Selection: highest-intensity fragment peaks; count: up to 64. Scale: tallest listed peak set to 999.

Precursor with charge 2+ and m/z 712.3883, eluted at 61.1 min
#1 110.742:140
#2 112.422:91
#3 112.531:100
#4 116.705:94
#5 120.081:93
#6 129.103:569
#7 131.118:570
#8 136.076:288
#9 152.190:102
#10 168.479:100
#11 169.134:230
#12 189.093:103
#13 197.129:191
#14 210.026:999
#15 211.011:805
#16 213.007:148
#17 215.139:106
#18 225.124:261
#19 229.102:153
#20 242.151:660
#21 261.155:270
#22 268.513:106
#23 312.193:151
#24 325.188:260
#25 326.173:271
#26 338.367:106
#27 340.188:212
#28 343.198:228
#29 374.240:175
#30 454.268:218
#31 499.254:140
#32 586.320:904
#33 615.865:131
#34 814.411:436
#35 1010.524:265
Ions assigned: y2 +KN 261.155 | y3 +L 374.240 | y5 +PD 586.320 | y7 +PM 814.411 | y9 +PV 1010.524 | b2 +LQ 242.151 | b3 +T 343.198 | b2-NH3 225.124 | b3-H2O 325.188 | b3-NH3 326.173 | internal PDLK 454.268
Potential peptides: {"LQTAPVPMPDLKN": "near certain"}
Theoretical neutral mass: 1422.7541 Da
Mass error: +5.6 ppm
Intensity explained: 41%
Bonds covered: 7 of 12
From protein: Microtubule-associated protein tau (MAPT, P10636)
Residues: 560-572
Neutral mass: 1422.762 Da
Termini: one end was not made by the enzyme
Stretches of unproven order: L1-Q2, P5-V6, P7-M8, P9-D10, K12-N13

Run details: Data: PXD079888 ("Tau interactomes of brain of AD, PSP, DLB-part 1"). The sample was sourced from Homo sapiens. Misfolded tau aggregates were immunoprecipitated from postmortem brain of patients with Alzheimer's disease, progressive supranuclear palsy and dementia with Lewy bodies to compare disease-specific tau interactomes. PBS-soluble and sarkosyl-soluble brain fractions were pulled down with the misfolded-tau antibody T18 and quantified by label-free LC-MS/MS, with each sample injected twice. Sample details: material: postmortem brain; clinical group: dementia with Lewy bodies; treatment: pull-down with T18 anti-misfolded tau antibody. Proteins were digested with trypsin. How were the spectra acquired? On Q Exactive, using HCD.